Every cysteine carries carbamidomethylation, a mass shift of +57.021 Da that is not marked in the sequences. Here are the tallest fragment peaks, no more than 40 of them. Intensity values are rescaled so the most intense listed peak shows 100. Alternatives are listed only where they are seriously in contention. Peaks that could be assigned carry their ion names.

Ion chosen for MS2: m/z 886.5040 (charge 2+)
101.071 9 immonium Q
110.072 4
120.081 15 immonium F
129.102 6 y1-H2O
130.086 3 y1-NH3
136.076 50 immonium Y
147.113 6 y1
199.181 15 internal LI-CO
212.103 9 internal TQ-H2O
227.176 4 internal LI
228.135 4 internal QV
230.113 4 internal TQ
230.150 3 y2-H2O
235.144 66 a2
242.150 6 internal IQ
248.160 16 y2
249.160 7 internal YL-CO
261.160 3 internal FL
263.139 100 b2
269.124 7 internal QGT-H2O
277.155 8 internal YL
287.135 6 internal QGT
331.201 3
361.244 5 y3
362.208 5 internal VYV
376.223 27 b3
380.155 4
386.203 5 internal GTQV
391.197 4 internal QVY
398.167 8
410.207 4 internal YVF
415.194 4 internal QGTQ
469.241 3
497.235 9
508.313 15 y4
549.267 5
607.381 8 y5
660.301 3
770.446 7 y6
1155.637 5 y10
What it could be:
* VYLIQGTQVYVFLTK (0.99)
PTMs: none
Matched intensity: 92%
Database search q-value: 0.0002

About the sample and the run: The sample was sourced from Rattus norvegicus. Conditions of this sample: method: nanoLC-MS/MS, data-dependent acquisition, label-free. Digestion enzyme: trypsin.